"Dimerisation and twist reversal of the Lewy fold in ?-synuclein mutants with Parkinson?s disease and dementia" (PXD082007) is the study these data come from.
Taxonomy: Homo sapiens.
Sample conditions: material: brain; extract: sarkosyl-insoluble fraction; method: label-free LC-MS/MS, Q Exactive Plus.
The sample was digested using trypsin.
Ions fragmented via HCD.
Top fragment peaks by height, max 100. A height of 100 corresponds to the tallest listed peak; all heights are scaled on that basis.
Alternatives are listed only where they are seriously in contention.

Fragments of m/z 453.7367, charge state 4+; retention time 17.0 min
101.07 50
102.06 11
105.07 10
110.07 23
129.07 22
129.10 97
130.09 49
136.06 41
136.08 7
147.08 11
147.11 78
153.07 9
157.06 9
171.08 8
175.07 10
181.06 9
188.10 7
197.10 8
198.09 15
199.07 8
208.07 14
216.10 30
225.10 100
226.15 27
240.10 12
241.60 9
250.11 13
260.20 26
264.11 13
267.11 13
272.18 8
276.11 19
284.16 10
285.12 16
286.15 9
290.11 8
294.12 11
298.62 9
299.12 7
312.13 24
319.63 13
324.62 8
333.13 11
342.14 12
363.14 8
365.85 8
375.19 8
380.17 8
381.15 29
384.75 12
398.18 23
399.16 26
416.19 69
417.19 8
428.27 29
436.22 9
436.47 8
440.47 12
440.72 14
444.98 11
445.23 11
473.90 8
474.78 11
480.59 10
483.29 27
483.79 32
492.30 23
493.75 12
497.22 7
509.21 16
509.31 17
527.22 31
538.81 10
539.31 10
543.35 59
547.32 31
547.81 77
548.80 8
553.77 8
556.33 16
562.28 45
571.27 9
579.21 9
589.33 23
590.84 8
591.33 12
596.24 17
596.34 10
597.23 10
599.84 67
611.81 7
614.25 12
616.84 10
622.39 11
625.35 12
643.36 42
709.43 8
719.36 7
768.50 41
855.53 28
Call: SHSSQSSQQSPKPSVIK, 0.99
Modified residues: none; Formula: C75H126N24O28; Calculated monoisotopic mass: 1810.9173 Da; Share of listed intensity explained: 65%; Bond coverage: 12 of 16; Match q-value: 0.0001; Species: Homo sapiens; Observed mass: 1810.918 Da; Residues the ladder does not order: S1-H2, P11-K12, P13-V15
Fragment ions:
- b2, 225.10
- y1-H2O, 129.10
- y1, 147.11
- y10-NH3^2, 547.81
- y11^2, 599.84
- y5, 543.35
- Imm-Q, 101.07
- y1-NH3, 130.09
- y12^2, 643.36
- y7, 768.50
- y9-NH3^2, 483.79
- y10-H2O^2, 547.32
- b5, 527.22
- int(SQ), 216.10
- b4-H2O, 381.15
- y8^2, 428.27
- y8, 855.53
- int(PK), 226.15
- y9-H2O^2, 483.29
- b4, 399.16
- y2, 260.20
- b3, 312.13
- Imm-H, 110.07
- y9^2, 492.30
- b6-H2O, 596.24
- int(PKPSV), 509.31
- y10^2, 556.33
- b5-H2O, 509.21
- int(SQ-H2O), 198.09
- b5^2, 264.11
- y11-NH3^2, 591.33
- y7^2, 384.75
- b6, 614.25
- b7-H2O^2, 342.14
- int(SS-CO), 147.08
- b3-H2O, 294.12
- int(PKPSVI), 622.39
- b6-NH3, 597.23
- int(SS), 175.07
- int(PSV), 284.16
- int(SS-H2O), 157.06
- b6-H2O^2, 298.62
- y5^2, 272.18
- a2, 197.10
- y11-H2O^2, 590.84
- b6-NH3^2, 299.12
- int(SQ-CO), 188.10